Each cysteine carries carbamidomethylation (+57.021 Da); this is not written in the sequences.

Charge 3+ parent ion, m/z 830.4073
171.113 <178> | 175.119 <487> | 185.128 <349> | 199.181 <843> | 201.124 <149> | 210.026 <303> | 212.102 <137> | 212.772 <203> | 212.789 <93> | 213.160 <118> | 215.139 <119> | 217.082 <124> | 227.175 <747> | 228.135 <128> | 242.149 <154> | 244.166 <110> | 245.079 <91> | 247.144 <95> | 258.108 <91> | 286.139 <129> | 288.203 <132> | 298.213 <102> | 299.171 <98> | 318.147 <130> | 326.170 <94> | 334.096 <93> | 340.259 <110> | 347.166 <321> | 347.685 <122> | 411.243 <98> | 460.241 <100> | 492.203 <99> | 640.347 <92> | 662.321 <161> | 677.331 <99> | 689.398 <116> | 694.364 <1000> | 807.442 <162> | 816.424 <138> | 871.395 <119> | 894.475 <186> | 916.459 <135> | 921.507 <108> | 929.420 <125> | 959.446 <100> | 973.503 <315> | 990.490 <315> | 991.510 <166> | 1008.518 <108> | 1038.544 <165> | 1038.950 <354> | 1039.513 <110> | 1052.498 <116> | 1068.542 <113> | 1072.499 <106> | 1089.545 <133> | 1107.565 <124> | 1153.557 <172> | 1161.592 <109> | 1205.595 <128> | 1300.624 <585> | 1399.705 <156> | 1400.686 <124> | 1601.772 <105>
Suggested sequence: LALN[+0.9840]VMADNFVFDGSSLPADVHR (confidence 0.60) / LALNVMADN[+0.9840]FVFDGSSLPADVHR (confidence 0.30) / LALNVMADNFVFDGSSLPADVHR isolated at M+1 (confidence 0.05)
Source protein: Lipid scramblase CLPTM1L (CLPTM1L, Q96KA5); Species: Homo sapiens; Precursor neutral mass: 2488.200 Da
Assignments (top candidate): 175.119: y1, 185.128: b2, 286.139: ADV internal, 298.213: b3, 347.685: y6^2, 411.243: y3, 677.331: y6-NH3, 694.364: y6, 807.442: y7, 894.475: y8, 1038.544: y10, 1072.499: b10-H2O, 1153.557: y11, 1300.624: y12, 1399.705: y13

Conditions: This sample is of Homo sapiens origin. Recorded for this sample: material: lung tissue; clinical group: adjacent non-malignant lung tissue; method: nanoLC-MS/MS, Q Exactive Plus, data-dependent, label-free. The digestion used trypsin. Fragmentation type: HCD.